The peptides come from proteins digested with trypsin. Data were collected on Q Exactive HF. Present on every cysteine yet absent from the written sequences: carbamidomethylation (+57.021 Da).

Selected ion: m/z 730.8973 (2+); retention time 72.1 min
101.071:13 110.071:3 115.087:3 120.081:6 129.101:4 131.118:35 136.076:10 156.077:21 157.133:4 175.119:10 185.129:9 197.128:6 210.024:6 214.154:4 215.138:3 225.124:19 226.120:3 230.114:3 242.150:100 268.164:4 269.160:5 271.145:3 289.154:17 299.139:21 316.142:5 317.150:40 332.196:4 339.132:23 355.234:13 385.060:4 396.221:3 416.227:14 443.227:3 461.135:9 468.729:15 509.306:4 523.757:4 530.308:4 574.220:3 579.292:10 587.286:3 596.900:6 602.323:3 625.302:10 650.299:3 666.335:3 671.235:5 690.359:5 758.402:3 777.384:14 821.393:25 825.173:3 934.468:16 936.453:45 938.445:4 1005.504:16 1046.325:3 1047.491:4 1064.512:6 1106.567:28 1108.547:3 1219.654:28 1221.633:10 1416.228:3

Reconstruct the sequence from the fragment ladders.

Charge 2+ and m/z 730.8973 put the neutral mass of the precursor at 1459.780 Da.

The y series goes from the C-terminus, and its starting value is water plus a proton (19.018):
y1 156.077: +137.059 = H
y2 269.160: +113.083 = L/I
y3 416.227: +147.067 = F
y4 579.292: +163.065 = Y
y6 821.393: +242.101 = possibly N + Q
y7 934.468: +113.075 = L/I
y8 1005.504: +71.036 = A
y9 1106.567: +101.063 = T
y10 1219.654: +113.087 = L/I
Last y ion to MH+: 241.13 = possibly L/I + Q

The b-ion series, read from the N-terminus, with a start of 1.007 (one proton):
b2 242.150: +241.143 = possibly L/I + Q
b3 355.234: +113.084 = L/I

Partial sequence: [gap 241.143]LTAL[gap 242.101]YFLH. Each L may be isoleucine.

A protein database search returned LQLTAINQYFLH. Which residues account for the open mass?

LQ weighs 241.143, for the gap of 241.143.
NQ weighs 242.102, for the gap of 242.101.
Peptide mass: 1459.782 Da (calculated).

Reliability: secure, 99%
Interpreted peaks: 101.071 imm Q, 110.071 imm H, 120.081 imm F, 136.076 imm Y, 156.077 y1, 157.133 int AI-28, 185.129 int AI, 197.128 int LT-18, 214.154 a2, 215.138 int LT, 225.124 b2-17, 242.150 b2, 269.160 y2, 355.234 b3, 416.227 y3, 509.306 b5-18, 579.292 y4, 821.393 y6, 934.468 y7, 1005.504 y8, 1106.567 y9, 1219.654 y10